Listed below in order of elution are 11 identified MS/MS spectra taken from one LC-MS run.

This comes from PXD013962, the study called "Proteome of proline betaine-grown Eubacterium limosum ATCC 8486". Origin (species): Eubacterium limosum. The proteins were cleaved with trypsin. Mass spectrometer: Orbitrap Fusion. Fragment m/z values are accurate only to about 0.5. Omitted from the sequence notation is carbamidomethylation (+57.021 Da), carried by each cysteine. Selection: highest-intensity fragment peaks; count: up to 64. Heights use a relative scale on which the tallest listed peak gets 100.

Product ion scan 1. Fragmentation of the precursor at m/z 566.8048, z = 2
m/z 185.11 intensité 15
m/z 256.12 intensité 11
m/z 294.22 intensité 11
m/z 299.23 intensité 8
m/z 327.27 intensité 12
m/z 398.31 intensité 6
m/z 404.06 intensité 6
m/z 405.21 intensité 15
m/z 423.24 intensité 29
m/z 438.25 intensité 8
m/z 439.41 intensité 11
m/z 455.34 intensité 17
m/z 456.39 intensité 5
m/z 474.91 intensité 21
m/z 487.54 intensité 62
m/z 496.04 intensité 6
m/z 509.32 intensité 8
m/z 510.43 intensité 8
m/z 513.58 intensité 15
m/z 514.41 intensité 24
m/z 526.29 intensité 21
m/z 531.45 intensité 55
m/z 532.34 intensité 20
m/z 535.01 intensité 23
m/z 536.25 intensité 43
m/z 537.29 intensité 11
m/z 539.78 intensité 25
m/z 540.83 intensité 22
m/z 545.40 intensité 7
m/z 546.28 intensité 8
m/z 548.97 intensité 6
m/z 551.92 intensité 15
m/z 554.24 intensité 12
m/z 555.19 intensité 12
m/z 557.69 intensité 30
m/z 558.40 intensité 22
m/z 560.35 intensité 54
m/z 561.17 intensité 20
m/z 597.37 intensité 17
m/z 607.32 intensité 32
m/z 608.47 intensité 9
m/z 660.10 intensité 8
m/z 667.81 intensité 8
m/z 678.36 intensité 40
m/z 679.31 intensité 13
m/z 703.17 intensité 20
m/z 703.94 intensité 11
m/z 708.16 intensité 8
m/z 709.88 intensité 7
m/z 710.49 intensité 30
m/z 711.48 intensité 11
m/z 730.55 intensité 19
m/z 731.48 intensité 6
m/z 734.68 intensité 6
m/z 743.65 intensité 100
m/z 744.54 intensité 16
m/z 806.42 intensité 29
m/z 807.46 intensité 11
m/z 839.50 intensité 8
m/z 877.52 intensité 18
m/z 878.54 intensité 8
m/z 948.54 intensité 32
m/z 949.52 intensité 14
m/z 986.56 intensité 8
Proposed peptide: LAAAQAALEM[+15.9949]K
Confidence: 99%
What each peak is:
185.11: b2
256.12: b3
294.22: y2
299.23: a4
327.27: b4
405.21: y3-18
423.24: y3
438.25: b5-17
439.41: y8^2
455.34: b5
456.39: b5 M+1
474.91: y9^2
509.32: b6-17
510.43: y10^2
526.29: b6
536.25: y4
537.29: y4 M+1
557.69: prec-18^2
597.37: b7
607.32: y5
608.47: y5 M+1
678.36: y6
679.31: y6 M+1
710.49: b8
711.48: b8 M+1
806.42: y7
807.46: y7 M+1
839.50: b9
877.52: y8
878.54: y8 M+1
948.54: y9
949.52: y9 M+1
986.56: b10

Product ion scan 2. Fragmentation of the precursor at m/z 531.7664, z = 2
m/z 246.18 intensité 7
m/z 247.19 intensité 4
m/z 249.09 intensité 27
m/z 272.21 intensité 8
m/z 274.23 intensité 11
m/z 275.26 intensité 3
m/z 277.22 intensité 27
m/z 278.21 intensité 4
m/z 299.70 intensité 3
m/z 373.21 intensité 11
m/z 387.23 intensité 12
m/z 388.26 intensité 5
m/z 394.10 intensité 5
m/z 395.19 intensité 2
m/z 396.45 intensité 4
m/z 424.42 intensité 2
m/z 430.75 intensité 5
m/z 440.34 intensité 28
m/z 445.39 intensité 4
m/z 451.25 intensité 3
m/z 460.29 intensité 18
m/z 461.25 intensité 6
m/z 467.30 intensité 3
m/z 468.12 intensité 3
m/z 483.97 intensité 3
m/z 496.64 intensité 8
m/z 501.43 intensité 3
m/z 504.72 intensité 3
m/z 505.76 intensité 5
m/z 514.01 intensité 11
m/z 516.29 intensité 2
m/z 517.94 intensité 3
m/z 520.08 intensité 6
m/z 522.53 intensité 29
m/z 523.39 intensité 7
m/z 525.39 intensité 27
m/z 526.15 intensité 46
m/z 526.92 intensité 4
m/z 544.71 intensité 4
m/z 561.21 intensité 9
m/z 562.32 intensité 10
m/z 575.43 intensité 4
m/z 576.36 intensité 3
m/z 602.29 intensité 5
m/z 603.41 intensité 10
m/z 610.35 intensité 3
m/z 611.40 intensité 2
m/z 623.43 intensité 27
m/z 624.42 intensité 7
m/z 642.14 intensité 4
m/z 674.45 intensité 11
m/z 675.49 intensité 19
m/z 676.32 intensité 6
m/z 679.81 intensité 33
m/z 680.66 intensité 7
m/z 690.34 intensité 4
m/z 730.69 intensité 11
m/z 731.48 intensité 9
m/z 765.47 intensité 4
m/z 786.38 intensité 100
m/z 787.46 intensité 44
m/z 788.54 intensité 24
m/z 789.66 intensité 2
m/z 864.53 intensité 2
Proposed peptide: IYYYSTPR
Confidence: 99%
What each peak is:
249.09: a2
272.21: y2
277.22: b2
373.21: y3
440.34: b3
460.29: y4
461.25: y4 M+1
603.41: b4
623.43: y5
624.42: y5 M+1
690.34: b5
786.38: y6
787.46: y6 M+1

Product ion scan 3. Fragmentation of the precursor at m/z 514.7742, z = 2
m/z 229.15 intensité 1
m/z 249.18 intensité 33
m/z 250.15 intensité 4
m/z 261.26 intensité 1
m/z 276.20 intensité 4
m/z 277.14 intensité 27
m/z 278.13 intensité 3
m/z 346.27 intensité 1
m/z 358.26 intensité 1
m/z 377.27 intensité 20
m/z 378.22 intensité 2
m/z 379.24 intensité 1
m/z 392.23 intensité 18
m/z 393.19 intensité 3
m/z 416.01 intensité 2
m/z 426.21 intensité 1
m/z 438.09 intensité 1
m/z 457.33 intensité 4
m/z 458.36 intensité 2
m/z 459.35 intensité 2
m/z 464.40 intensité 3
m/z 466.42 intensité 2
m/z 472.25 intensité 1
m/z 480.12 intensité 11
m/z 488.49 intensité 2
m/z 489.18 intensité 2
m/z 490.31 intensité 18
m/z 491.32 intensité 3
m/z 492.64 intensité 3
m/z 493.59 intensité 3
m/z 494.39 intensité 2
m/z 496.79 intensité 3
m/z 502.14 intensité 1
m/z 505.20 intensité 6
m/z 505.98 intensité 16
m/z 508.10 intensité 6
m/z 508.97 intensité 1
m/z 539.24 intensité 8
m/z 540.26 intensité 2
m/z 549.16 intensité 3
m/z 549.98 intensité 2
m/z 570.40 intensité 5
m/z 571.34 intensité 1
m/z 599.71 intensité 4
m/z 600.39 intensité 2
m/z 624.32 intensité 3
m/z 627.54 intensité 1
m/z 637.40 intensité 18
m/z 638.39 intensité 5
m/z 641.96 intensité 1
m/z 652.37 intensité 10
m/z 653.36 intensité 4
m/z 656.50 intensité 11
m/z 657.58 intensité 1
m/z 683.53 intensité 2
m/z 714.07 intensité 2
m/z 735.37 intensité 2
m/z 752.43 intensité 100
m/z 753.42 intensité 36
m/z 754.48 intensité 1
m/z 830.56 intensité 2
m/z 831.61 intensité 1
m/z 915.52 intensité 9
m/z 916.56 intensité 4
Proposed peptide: IYDFITTR
Confidence: 99%
What each peak is:
249.18: a2
276.20: y2
277.14: b2
377.27: y3
378.22: y3 M+1
392.23: b3
393.19: b3 M+1
490.31: y4
491.32: y4 M+1
505.98: prec-18^2
539.24: b4
540.26: b4 M+1
637.40: y5
638.39: y5 M+1
652.37: b5
653.36: b5 M+1
752.43: y6
915.52: y7
916.56: y7 M+1

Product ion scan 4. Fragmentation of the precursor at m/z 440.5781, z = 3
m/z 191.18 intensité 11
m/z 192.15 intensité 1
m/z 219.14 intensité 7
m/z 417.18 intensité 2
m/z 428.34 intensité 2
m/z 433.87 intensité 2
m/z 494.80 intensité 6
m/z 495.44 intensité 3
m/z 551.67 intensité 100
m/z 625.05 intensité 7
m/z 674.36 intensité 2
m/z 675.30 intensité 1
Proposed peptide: AFLDEADKIGLK
Confidence: 90%
What each peak is:
191.18: a2
219.14: b2
494.80: y9^2
551.67: y10^2
625.05: y11^2

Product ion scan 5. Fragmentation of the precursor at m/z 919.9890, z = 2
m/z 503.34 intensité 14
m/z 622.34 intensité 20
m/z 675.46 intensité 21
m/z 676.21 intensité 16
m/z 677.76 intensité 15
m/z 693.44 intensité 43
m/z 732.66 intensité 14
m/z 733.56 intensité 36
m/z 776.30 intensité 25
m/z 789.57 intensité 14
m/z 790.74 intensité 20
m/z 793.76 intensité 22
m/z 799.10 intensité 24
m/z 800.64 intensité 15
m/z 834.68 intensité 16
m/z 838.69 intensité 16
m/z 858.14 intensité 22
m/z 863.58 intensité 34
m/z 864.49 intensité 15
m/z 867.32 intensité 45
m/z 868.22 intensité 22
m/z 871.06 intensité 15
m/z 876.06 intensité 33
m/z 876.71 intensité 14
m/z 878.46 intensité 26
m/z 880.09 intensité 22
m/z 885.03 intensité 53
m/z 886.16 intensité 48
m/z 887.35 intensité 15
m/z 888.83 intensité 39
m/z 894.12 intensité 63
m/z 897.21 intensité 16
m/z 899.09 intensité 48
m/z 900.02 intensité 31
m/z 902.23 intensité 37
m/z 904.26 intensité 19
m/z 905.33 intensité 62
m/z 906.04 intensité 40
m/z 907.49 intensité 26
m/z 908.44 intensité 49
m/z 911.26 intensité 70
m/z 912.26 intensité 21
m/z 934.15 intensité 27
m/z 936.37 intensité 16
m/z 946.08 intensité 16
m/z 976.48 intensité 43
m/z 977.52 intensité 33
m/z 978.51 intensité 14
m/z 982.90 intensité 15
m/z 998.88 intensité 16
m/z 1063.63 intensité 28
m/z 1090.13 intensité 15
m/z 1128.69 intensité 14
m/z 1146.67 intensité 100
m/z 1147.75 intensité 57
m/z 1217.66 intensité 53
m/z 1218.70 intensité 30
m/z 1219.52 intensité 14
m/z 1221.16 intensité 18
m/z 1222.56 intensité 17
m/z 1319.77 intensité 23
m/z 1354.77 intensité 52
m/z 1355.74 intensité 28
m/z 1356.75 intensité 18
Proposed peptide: ATALQHAGLAESSVWGLK
Confidence: 90%
What each peak is:
503.34: y4
622.34: b6
675.46: b7-18
693.44: b7
863.58: b9
864.49: b9 M+1
911.26: prec-18^2
976.48: y9
977.52: y9 M+1
1063.63: b11
1128.69: y11-18
1146.67: y11
1147.75: y11 M+1
1217.66: y12
1218.70: y12 M+1
1319.77: b14-17
1354.77: y13
1355.74: y13 M+1

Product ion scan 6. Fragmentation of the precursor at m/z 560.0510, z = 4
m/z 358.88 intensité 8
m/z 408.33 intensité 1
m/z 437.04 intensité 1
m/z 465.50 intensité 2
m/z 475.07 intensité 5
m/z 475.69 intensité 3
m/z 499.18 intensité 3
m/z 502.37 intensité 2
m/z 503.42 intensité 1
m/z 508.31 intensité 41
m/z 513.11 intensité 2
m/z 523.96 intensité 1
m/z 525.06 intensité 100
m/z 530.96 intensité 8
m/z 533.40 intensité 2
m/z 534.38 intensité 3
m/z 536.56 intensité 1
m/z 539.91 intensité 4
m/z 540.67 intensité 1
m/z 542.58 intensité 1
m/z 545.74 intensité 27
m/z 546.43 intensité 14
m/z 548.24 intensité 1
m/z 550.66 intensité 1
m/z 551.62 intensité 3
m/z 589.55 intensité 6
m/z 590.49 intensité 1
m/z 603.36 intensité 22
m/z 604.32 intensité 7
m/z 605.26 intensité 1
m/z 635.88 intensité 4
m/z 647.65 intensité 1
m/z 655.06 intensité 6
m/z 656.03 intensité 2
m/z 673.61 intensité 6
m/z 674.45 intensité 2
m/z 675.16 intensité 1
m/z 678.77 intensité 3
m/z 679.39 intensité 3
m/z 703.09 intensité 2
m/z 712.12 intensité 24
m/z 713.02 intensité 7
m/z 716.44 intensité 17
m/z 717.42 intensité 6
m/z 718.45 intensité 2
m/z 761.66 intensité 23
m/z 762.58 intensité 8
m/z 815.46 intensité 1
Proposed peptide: QRPRPNVTEVMNVIGNVEGK
Confidence: 99%
What each peak is:
508.31: b13^3
545.74: b14^3
546.43: y5
589.55: b10^2
603.36: y6
604.32: y6 M+1
655.06: b11^2
712.12: b12^2
716.44: y7
717.42: y7 M+1
761.66: b13^2

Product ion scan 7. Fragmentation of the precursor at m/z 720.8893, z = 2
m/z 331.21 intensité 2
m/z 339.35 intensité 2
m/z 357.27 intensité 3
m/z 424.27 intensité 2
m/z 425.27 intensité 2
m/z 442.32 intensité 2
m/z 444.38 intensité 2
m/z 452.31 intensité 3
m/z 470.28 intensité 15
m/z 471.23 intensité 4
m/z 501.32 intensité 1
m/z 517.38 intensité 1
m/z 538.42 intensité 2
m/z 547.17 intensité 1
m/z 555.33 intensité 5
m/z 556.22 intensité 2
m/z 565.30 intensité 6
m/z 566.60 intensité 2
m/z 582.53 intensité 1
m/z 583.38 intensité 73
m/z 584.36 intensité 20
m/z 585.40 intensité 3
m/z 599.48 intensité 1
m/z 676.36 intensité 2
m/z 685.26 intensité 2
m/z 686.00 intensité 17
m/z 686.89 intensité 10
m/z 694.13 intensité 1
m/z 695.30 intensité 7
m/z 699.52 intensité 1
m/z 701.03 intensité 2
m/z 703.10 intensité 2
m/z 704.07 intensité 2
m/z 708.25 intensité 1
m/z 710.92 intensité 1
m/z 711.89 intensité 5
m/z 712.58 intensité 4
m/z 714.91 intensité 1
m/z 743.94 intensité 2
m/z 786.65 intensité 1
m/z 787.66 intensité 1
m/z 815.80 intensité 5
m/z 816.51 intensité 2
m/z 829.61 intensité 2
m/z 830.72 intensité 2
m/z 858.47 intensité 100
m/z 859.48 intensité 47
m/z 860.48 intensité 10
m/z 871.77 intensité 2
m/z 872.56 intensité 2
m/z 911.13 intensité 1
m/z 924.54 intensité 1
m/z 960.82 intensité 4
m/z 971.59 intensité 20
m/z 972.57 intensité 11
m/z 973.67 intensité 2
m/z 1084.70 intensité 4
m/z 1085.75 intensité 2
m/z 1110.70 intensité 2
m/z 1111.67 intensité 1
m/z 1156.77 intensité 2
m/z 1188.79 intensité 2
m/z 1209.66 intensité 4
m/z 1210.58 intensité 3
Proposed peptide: GGELLIPDESVVGR
Confidence: 99%
What each peak is:
357.27: b4
452.31: b5-18
470.28: b5
471.23: b5 M+1
555.33: a6
565.30: b6-18
583.38: b6
584.36: b6 M+1
711.89: prec-18^2
858.47: y8
859.48: y8 M+1
971.59: y9
972.57: y9 M+1
1084.70: y10
1085.75: y10 M+1
1110.70: b11
1111.67: b11 M+1
1209.66: b12
1210.58: b12 M+1

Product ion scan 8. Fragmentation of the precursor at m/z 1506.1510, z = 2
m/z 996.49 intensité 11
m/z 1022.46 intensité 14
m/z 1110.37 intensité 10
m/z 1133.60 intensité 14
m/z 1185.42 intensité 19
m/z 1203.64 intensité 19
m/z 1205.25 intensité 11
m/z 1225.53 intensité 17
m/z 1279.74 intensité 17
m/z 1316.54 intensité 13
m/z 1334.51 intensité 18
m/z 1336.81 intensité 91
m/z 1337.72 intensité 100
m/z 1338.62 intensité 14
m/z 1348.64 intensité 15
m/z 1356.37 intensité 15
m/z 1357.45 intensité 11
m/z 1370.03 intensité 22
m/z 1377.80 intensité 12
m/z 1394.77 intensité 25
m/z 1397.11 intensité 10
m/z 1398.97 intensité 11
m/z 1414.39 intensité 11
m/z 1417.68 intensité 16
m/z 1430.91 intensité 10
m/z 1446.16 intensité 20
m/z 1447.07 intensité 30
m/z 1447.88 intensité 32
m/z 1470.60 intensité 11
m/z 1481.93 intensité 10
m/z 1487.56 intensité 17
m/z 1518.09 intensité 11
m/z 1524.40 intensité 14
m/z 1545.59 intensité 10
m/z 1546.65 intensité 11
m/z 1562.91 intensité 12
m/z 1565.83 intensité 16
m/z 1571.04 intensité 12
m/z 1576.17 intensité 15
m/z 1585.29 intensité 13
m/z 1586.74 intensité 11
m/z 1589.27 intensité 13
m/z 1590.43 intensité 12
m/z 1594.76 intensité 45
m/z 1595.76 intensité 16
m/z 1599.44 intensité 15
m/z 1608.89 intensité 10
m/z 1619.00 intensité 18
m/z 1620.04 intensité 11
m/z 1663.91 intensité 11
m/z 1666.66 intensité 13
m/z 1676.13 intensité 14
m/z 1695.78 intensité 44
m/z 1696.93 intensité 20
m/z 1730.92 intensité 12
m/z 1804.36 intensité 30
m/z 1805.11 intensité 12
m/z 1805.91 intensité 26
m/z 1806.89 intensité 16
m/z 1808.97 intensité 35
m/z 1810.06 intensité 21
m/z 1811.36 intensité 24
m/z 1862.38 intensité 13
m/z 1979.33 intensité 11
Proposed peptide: YGFDCETCAVLTSIDEQSSDIAMGVDK
Confidence: 90%
What each peak is:
1022.46: y10
1133.60: y11-17
1185.42: b10-18 or y22^2
1203.64: b10
1279.74: y12
1316.54: b11
1394.77: y13
1417.68: b12
1594.76: y15
1595.76: y15 M+1
1695.78: y16
1696.93: y16 M+1
1808.97: y17
1810.06: y17 M+1

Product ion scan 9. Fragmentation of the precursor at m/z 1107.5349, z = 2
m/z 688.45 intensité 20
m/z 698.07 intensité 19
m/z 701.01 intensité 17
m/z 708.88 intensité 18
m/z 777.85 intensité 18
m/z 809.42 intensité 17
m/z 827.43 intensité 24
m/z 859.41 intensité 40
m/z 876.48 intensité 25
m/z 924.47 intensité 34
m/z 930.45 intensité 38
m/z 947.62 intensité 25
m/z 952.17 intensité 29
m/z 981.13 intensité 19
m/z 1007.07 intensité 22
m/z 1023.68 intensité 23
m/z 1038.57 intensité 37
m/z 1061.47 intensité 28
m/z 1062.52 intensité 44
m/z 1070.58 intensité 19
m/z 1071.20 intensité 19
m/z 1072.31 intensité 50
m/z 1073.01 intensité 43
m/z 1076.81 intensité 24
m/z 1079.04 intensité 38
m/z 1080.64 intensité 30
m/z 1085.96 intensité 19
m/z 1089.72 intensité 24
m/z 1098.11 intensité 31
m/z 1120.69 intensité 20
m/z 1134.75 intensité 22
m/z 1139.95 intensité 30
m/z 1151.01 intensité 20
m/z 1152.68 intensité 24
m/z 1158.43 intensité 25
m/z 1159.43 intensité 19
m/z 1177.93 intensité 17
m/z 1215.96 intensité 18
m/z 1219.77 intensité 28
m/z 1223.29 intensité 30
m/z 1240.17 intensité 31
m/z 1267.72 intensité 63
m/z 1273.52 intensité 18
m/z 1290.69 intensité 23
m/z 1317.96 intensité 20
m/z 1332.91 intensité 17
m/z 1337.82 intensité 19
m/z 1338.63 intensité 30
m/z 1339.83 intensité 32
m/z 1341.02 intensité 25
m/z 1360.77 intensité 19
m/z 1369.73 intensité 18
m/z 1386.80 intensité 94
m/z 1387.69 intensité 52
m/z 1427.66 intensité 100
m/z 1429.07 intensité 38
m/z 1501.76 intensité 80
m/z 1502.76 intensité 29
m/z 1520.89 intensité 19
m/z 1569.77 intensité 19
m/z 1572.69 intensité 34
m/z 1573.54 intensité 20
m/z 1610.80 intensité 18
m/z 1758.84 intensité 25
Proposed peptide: VNIEDAAYADEVFTILMGDK
Confidence: 90%
What each peak is:
859.41: b8-17
876.48: b8
924.47: y8
930.45: b9-17
1023.68: y9
1062.52: b10
1152.68: y10
1267.72: y11
1273.52: b12-17
1290.69: b12
1338.63: y12
1339.83: y12 M+1
1501.76: y13
1502.76: y13 M+1
1572.69: y14
1573.54: y14 M+1
1758.84: y16

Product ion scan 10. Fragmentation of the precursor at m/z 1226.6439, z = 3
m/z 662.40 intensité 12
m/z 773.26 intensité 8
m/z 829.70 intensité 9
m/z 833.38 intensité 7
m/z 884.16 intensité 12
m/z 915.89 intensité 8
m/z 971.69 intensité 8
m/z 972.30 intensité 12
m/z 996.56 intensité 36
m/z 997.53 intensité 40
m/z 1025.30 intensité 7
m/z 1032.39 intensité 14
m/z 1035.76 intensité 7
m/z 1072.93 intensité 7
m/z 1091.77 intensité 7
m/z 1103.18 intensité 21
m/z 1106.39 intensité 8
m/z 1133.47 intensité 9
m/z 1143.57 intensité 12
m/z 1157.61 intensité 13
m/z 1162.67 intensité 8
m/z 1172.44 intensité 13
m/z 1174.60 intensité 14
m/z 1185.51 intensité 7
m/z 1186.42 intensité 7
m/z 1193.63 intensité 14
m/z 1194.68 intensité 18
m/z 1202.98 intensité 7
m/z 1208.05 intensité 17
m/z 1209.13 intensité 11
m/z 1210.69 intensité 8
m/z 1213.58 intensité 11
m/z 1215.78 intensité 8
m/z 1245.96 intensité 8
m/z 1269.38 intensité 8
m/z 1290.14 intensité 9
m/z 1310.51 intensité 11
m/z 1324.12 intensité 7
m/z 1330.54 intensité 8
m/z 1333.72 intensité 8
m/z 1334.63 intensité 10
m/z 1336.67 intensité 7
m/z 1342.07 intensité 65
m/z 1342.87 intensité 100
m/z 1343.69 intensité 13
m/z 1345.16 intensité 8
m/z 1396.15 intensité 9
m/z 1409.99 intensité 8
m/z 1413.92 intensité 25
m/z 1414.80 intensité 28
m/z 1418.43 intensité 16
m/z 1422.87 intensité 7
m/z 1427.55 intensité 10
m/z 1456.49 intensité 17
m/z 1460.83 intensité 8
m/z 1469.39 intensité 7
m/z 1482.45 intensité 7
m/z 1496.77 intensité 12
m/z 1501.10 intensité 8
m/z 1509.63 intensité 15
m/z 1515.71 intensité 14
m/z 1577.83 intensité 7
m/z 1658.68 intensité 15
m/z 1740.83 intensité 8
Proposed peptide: VAELIVEEIPNGACLQLGIGGMPNAVGSLIAESDLK
Confidence: 90%
What each peak is:
662.40: y6
971.69: y20^2
996.56: b9
1032.39: y10
1035.76: y21^2
1133.47: b22^2
1172.44: y23^2
1208.05: y24^2
1342.07: y27^2
1396.15: b28^2
1413.92: y14
1414.80: y14 M+1
1658.68: y17

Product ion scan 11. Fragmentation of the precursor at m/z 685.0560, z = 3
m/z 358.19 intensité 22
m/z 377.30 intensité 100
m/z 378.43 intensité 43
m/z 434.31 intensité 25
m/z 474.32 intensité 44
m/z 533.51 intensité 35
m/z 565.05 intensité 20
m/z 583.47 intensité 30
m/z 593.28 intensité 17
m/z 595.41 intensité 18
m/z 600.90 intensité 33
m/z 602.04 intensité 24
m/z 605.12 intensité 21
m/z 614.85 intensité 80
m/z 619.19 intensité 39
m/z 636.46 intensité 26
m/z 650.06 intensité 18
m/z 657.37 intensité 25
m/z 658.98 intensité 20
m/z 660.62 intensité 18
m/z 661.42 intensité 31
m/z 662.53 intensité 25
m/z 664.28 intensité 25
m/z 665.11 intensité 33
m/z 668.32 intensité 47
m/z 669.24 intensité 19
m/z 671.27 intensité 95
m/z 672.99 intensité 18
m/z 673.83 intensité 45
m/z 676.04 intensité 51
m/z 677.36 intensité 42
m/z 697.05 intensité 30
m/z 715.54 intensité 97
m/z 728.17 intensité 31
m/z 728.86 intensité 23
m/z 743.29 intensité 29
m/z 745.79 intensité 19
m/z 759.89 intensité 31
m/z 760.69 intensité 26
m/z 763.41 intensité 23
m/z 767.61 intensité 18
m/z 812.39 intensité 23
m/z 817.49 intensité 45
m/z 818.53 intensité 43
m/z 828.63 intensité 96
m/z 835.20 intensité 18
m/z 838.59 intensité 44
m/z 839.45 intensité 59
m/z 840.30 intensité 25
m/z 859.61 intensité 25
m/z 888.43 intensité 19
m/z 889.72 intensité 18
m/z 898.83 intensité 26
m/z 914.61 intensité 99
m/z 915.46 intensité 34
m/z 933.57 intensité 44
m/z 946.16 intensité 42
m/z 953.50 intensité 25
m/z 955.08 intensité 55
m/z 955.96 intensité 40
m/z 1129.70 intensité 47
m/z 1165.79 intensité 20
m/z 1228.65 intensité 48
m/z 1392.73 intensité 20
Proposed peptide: VADAVVIVVDALAGVQVGTEK
Confidence: 90%
What each peak is:
377.30: y3
434.31: y4
533.51: y5
583.47: b12^2
619.19: b13^2
661.42: y6
668.32: b7
669.24: b7 M+1
697.05: b15^2
767.61: b8
817.49: y8
839.45: b18^2
888.43: y9
889.72: b19^2
1165.79: b12
1392.73: b15